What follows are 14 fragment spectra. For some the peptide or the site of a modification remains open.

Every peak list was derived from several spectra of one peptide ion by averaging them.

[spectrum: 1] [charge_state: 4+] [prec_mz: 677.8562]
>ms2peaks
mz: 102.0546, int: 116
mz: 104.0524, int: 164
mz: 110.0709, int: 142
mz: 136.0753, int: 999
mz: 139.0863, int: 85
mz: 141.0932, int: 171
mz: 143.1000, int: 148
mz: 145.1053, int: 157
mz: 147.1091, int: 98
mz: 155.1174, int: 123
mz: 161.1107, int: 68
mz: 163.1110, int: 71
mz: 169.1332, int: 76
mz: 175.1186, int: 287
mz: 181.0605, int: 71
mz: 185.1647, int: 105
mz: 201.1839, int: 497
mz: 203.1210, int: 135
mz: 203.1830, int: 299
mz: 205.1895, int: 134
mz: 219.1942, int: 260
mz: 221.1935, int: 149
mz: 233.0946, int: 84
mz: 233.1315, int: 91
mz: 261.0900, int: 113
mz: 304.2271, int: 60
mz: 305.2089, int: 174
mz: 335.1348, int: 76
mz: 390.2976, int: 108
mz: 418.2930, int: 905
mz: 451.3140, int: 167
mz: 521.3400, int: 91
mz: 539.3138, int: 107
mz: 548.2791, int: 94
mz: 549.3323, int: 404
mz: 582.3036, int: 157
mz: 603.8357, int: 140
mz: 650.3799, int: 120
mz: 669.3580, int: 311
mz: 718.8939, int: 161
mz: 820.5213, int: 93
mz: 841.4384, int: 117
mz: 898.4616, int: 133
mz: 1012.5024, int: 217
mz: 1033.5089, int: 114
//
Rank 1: [iTRAQ8plex]-LMEYGNM[Oxidation]LVMEQENVK[iTRAQ8plex]R [probable]
Monoisotopic mass: 2707.3957 Da
Explained intensity: 59%
Source protein: Ribulose bisphosphate carboxylase/oxygenase activase, chloroplastic (RCA, P10896)
Taxon: Arabidopsis thaliana
Ions assigned: 102.0546 (imm(E)); 104.0524 (imm(M)); 136.0753 (imm(Y)); 175.1186 (y_1); 233.0946 (internal-ME-28); 261.0900 (internal-ME); 305.2089 (whole tag); 335.1348 (internal-YGN); 390.2976 (a_1); 418.2930 (b_1); 521.3400 (a_2); 539.3138 (y_6(2+)); 549.3323 (b_2); 603.8357 (y_7(2+)); 650.3799 (a_3); 669.3580 (y_8(2+)); 718.8939 (y_9(2+)); 820.5213 (y_4); 841.4384 (b_4); 898.4616 (b_5); 1012.5024 (b_6)

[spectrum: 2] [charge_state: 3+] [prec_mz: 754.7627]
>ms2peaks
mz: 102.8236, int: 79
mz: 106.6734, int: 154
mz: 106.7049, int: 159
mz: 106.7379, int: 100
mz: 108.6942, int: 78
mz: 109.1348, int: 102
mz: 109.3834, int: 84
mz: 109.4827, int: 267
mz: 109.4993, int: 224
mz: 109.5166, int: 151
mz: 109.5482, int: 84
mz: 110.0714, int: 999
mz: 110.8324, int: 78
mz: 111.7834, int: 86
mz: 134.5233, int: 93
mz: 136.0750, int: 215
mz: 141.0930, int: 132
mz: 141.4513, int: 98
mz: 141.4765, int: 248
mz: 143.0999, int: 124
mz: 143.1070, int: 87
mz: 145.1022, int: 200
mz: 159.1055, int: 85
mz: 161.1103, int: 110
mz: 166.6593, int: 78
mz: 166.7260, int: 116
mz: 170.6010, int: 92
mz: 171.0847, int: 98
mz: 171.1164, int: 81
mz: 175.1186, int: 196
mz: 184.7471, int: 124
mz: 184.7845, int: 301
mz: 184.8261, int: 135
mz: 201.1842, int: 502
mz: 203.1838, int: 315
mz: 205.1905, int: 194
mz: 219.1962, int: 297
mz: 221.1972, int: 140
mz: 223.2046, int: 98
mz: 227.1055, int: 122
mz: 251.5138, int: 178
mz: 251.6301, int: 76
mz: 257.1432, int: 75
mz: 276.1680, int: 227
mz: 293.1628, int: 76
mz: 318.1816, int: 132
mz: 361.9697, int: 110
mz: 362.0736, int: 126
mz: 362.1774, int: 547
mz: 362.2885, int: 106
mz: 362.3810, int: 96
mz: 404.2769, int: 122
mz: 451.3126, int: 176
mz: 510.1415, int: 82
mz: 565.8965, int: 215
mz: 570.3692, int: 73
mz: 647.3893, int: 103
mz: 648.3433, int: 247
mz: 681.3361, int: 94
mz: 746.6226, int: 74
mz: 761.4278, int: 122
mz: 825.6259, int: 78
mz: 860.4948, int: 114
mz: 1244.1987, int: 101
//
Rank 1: [iTRAQ8plex]-VEN[Deamidated]IVVIGHSAC[Carbamidomethyl]GGIK[iTRAQ8plex] [probable]
Monoisotopic mass: 2261.2663 Da
Explained intensity: 17%
Ions assigned: 110.0714 (imm(H)); 404.2769 (b_1); 451.3126 (y_1); 648.3433 (b_3); 761.4278 (b_4); 860.4948 (b_5)

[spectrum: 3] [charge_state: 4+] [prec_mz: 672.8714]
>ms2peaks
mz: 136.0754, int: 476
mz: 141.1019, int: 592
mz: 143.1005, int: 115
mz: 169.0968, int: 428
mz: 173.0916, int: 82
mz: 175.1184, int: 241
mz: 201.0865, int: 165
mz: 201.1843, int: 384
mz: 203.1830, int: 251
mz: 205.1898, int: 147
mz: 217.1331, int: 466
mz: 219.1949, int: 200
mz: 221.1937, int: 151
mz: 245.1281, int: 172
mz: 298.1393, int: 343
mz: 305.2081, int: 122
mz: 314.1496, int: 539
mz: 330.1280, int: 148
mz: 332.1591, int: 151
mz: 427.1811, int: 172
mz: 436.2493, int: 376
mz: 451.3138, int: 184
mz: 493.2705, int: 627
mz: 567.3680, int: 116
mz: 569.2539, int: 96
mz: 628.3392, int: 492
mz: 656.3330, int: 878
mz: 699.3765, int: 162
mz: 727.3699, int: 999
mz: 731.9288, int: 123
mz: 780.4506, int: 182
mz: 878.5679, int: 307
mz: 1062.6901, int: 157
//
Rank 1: [iTRAQ8plex]-MGYAPFSAPAEEAAISALK[iTRAQ8plex]R [secure]
Monoisotopic mass: 2687.4566 Da
Explained intensity: 80%
Source protein: Probable elongation factor 1-gamma 2 (At1g57720, Q9FVT2)
Taxon: Arabidopsis thaliana
Ions assigned: 136.0754 (imm(Y)); 141.1019 (internal-AP-28); 169.0968 (internal-AP); 173.0916 (internal-AE-28); 175.1184 (y_1); 201.0865 (internal-AE); 217.1331 (internal-PF-28); 245.1281 (internal-PF); 298.1393 (internal-PAE); 305.2081 (whole tag); 330.1280 (internal-AEE); 332.1591 (internal-YAP); 427.1811 (internal-PAEE); 436.2493 (b_1); 493.2705 (b_2); 567.3680 (y_8(2+)); 569.2539 (internal-PAEEAA); 628.3392 (a_3); 656.3330 (b_3); 699.3765 (a_4); 727.3699 (b_4); 731.9288 (y_11(2+)); 780.4506 (y_12(2+)); 878.5679 (y_5); 1062.6901 (y_7)

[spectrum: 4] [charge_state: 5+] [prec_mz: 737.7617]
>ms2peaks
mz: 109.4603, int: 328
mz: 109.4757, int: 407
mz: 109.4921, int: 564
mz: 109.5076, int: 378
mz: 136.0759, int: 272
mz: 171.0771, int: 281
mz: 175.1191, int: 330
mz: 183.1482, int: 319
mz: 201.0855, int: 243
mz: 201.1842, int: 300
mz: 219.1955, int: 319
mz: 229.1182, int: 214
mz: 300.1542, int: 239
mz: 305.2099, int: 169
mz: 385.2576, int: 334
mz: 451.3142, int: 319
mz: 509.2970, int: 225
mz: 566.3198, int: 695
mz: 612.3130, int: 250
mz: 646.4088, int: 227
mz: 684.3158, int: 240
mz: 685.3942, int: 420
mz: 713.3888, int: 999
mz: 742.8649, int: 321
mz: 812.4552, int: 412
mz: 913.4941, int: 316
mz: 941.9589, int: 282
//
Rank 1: [iTRAQ8plex]-GFGFVTMSTAAEVEAAAQQFNGYEFEGRPLR [probable]
Monoisotopic mass: 3683.7985 Da
Explained intensity: 61%
Ions assigned: 136.0759 (imm(Y)); 175.1191 (y_1); 201.0855 (internal-AE); 229.1182 (internal-EV); 300.1542 (internal-AEV); 305.2099 (whole tag); 385.2576 (y_3); 509.2970 (b_2); 566.3198 (b_3); 612.3130 (y_10(2+)); 685.3942 (a_4); 713.3888 (b_4); 742.8649 (y_12(2+)); 812.4552 (b_5); 913.4941 (b_6); 941.9589 (y_16(2+))

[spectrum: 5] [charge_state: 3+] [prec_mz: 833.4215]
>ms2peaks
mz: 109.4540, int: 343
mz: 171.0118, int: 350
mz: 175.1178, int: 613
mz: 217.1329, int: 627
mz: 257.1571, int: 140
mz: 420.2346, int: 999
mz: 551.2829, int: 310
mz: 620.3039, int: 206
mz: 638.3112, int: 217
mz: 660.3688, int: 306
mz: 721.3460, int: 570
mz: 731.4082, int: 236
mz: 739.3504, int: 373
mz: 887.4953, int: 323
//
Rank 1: [iTRAQ8plex]-DMSTVQNATPFN[Deamidated]GVAPSTTVR [uncertain]; or [iTRAQ8plex]-DMSTVQN[Deamidated]ATPFNGVAPSTTVR [outside chance]; or [iTRAQ8plex]-DMSTVQ[Deamidated]NATPFNGVAPSTTVR [outside chance]
The doubt is over which residue is modified.
Source protein: Nitrilase 1 (NIT1, P32961)
Taxon: Arabidopsis thaliana
Ions assigned (first sequence): 175.1178 (y_1); 257.1571 (y_2-17); 420.2346 (b_1); 551.2829 (b_2); 620.3039 (b_3-18); 638.3112 (b_3); 660.3688 (y_6); 721.3460 (b_4-18); 731.4082 (y_7); 739.3504 (b_4); 887.4953 (y_9)

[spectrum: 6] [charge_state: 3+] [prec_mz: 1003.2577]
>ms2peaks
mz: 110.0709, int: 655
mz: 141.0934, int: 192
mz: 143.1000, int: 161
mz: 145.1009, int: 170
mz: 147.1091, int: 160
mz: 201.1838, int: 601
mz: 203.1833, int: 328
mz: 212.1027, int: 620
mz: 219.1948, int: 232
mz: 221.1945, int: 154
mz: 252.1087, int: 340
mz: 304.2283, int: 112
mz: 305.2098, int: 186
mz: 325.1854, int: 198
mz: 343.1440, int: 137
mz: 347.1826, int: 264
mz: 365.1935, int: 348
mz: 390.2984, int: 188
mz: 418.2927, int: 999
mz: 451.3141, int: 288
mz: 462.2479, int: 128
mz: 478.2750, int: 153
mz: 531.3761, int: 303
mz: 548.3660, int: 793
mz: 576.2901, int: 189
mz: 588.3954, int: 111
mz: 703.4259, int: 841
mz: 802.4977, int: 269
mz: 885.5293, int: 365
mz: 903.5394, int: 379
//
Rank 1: [iTRAQ8plex]-LLGDVTIANGGVMPNIHNLLLPK[iTRAQ8plex] [probable]
Monoisotopic mass: 3006.7514 Da
Explained intensity: 76%
Ions assigned: 110.0709 (imm(H)); 212.1027 (internal-PN); 252.1087 (internal-HN); 305.2098 (whole tag); 325.1854 (internal-PNI); 343.1440 (internal-MPN); 365.1935 (internal-NIH); 390.2984 (a_1); 418.2927 (b_1); 451.3141 (y_1); 462.2479 (internal-PNIH); 478.2750 (internal-IHNL); 531.3761 (b_2); 548.3660 (y_2); 576.2901 (internal-PNIHN); 588.3954 (b_3); 703.4259 (b_4); 802.4977 (b_5); 885.5293 (b_6-18); 903.5394 (b_6)

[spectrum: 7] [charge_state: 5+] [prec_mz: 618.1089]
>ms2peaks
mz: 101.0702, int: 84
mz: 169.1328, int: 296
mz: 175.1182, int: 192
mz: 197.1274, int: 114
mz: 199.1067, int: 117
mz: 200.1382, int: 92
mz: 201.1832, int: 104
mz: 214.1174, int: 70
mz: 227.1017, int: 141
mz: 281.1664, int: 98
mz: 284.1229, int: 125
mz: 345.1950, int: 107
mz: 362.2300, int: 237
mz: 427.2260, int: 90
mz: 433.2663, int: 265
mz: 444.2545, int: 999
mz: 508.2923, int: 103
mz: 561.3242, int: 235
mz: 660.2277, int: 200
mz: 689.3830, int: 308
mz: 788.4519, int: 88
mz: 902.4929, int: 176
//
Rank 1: [iTRAQ8plex]-GAQQVNLPVPEGC[Carbamidomethyl]TDPVAENFDPTAR [probable]
Monoisotopic mass: 3085.5082 Da
Explained intensity: 88%
Source protein: Ribulose bisphosphate carboxylase/oxygenase activase, chloroplastic (RCA, P10896)
Taxon: Arabidopsis thaliana
Ions assigned: 101.0702 (imm(Q)); 169.1328 (internal-PV-28); 175.1182 (y_1); 197.1274 (internal-PV); 199.1067 (internal-PT); 214.1174 (y_4-17(2+)); 227.1017 (internal-PE); 284.1229 (internal-PEG); 362.2300 (b_1); 427.2260 (y_4-17); 433.2663 (b_2); 444.2545 (y_4); 561.3242 (b_3); 660.2277 (internal-PEGC[Carbamidomethyl]TD); 689.3830 (b_4); 788.4519 (b_5); 902.4929 (b_6)

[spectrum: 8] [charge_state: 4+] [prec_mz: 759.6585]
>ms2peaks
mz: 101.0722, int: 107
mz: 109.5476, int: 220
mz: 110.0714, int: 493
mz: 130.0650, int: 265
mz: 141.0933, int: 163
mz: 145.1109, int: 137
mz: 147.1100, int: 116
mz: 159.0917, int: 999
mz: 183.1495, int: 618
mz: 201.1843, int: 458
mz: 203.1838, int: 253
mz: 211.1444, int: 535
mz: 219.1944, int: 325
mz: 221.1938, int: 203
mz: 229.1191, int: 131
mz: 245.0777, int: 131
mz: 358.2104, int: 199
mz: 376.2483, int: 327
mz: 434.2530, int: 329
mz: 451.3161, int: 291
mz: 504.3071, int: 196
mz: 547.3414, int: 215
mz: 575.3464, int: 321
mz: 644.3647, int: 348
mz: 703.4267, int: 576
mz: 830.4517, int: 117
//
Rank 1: [iTRAQ8plex]-AAGASWIQLDEPLFVMDLEGHK[iTRAQ8plex] [uncertain]
Ions assigned: 101.0722 (imm(Q)); 110.0714 (imm(H)); 159.0917 (imm(W)); 358.2104 (internal-PLF); 376.2483 (b_1); 451.3161 (y_1); 504.3071 (b_3); 575.3464 (b_4); 644.3647 (b_5-18); 830.4517 (b_6-18)

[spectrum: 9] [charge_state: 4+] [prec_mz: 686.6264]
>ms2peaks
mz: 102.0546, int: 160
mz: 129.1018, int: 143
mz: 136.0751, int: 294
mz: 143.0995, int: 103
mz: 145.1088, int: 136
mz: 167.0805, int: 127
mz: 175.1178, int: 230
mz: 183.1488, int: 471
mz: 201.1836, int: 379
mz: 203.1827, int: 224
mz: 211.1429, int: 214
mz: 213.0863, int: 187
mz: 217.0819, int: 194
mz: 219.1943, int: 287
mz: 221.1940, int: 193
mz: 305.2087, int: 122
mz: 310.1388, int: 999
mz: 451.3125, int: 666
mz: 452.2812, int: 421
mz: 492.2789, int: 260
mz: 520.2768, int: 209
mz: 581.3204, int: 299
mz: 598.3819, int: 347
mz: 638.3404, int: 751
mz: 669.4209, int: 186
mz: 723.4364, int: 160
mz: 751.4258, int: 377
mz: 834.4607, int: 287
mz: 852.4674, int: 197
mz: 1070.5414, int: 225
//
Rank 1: [iTRAQ8plex]-FEGITM[Oxidation]APPDPILGVSEAFK[iTRAQ8plex] [probable]
Monoisotopic mass: 2742.4764 Da
Explained intensity: 73%
Source protein: Aspartate aminotransferase, chloroplastic (ASP5, P46248)
Taxon: Arabidopsis thaliana
Ions assigned: 102.0546 (imm(E)); 183.1488 (internal-PI-28); 211.1429 (internal-PI); 213.0863 (internal-PD); 217.0819 (internal-SE); 305.2087 (whole tag); 310.1388 (internal-PPD); 451.3125 (y_1); 452.2812 (b_1); 520.2768 (internal-PPDPI); 581.3204 (b_2); 598.3819 (y_2); 638.3404 (b_3); 669.4209 (y_3); 723.4364 (a_4); 751.4258 (b_4); 834.4607 (b_5-18); 852.4674 (b_5); 1070.5414 (b_7)

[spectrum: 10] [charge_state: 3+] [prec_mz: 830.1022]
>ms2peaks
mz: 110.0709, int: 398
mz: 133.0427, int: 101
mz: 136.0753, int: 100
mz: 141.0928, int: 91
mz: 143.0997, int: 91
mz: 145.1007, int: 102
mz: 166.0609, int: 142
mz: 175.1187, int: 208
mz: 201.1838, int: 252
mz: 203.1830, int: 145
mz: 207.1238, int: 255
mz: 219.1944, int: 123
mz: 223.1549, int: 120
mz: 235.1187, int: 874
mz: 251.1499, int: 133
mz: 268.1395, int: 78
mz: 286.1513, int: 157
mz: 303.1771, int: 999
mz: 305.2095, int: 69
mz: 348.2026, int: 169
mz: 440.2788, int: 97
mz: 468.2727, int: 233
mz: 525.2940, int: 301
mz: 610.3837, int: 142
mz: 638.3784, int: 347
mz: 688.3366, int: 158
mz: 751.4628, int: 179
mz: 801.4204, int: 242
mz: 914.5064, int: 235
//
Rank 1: [iTRAQ8plex]-YGLLC[Carbamidomethyl]GSDGLPHLIVNGDQR [probable]
Monoisotopic mass: 2487.2847 Da
Explained intensity: 84%
Source protein: Photosystem I reaction center subunit III, chloroplastic (PSAF, Q9SHE8)
Taxon: Arabidopsis thaliana
Ions assigned: 110.0709 (imm(H)); 133.0427 (imm(C(cam))); 136.0753 (imm(Y)); 175.1187 (y_1); 207.1238 (internal-PH-28); 223.1549 (internal-HL-28); 235.1187 (internal-PH); 251.1499 (internal-HL); 286.1513 (y_2-17); 303.1771 (y_2); 305.2095 (whole tag); 348.2026 (internal-LPH); 440.2788 (a_1); 468.2727 (b_1); 525.2940 (b_2); 610.3837 (a_3); 638.3784 (b_3); 688.3366 (y_6); 751.4628 (b_4); 801.4204 (y_7); 914.5064 (y_8)

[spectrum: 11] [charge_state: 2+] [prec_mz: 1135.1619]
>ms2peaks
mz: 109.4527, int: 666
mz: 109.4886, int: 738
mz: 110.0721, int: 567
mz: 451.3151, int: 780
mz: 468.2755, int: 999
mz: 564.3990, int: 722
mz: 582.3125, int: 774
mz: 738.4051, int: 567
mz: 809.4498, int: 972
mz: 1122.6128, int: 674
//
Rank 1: [iTRAQ8plex]-YGGVGAAIEYAVLHLK[iTRAQ8plex] [probable]
Monoisotopic mass: 2268.3092 Da
Explained intensity: 81%
Source protein: Beta carbonic anhydrase 1, chloroplastic (BCA1, P27140)
Taxon: Arabidopsis thaliana
Ions assigned: 110.0721 (imm(H)); 451.3151 (y_1); 468.2755 (b_1); 564.3990 (y_2); 582.3125 (b_3); 738.4051 (b_5); 809.4498 (b_6); 1122.6128 (b_9)

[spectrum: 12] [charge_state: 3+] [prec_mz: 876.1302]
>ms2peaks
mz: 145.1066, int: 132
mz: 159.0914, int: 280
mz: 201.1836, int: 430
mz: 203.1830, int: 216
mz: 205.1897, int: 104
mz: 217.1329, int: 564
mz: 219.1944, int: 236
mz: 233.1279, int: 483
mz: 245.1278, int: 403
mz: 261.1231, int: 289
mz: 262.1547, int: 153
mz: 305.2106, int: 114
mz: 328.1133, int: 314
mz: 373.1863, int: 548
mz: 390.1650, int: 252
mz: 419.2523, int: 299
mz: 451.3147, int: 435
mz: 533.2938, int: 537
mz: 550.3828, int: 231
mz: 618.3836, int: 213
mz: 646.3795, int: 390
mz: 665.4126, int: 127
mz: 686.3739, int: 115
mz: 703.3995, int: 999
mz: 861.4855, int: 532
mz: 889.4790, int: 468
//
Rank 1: [iTRAQ8plex]-NNLGWPYEPFQVPDDVK[iTRAQ8plex] [secure]
Monoisotopic mass: 2625.3689 Da
Explained intensity: 86%
Source protein: Transketolase-1, chloroplastic (TKL-1, Q8RWV0)
Taxon: Arabidopsis thaliana
Ions assigned: 159.0914 (imm(W)); 217.1329 (internal-PF-28); 233.1279 (internal-PY-28); 245.1278 (internal-PF); 261.1231 (internal-PY); 305.2106 (whole tag); 328.1133 (internal-PDD); 373.1863 (internal-PFQ); 390.1650 (internal-PYE); 419.2523 (b_1); 451.3147 (y_1); 533.2938 (b_2); 550.3828 (y_2); 618.3836 (a_3); 646.3795 (b_3); 665.4126 (y_3); 686.3739 (b_4-17); 703.3995 (b_4); 861.4855 (a_5); 889.4790 (b_5)

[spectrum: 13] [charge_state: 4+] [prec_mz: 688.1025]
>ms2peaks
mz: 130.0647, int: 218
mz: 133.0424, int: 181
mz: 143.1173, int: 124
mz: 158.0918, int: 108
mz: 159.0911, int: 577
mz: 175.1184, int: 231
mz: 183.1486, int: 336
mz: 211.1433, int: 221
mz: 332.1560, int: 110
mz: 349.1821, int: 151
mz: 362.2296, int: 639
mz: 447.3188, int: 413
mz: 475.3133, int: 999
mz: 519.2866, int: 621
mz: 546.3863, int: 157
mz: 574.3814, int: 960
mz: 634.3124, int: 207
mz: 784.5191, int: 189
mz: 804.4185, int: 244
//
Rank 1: [iTRAQ8plex]-GLVPLVGSNNESWC[Carbamidomethyl]QGLDGLSSR [probable]
Monoisotopic mass: 2748.3808 Da
Explained intensity: 95%
Source protein: Fructose-bisphosphate aldolase 2, chloroplastic (FBA2, Q944G9)
Taxon: Arabidopsis thaliana
Ions assigned: 133.0424 (imm(C(cam))); 158.0918 (y_1-17); 159.0911 (imm(W)); 175.1184 (y_1); 183.1486 (internal-PL-28); 211.1433 (internal-PL); 332.1560 (y_3-17); 349.1821 (y_3); 362.2296 (b_1); 447.3188 (a_2); 475.3133 (b_2); 519.2866 (y_5); 546.3863 (a_3); 574.3814 (b_3); 634.3124 (y_6); 784.5191 (b_5); 804.4185 (y_8)

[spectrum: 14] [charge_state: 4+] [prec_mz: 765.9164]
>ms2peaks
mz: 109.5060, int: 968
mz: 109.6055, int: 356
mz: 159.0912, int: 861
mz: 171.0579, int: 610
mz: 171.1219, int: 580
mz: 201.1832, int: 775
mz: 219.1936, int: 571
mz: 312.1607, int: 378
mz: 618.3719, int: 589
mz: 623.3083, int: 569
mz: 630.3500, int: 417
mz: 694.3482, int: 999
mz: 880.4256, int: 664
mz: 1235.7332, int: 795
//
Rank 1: [iTRAQ8plex]-GM[Oxidation]NAWLFVQTDEIPSAIK[iTRAQ8plex]PYR [uncertain]
Ions assigned: 159.0912 (imm(W)); 618.3719 (y_8(2+)); 623.3083 (b_3); 630.3500 (b_4-64); 694.3482 (b_4); 880.4256 (b_5); 1235.7332 (y_8)

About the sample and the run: The sample was sourced from Arabidopsis thaliana. The experiment used HCD for fragmentation.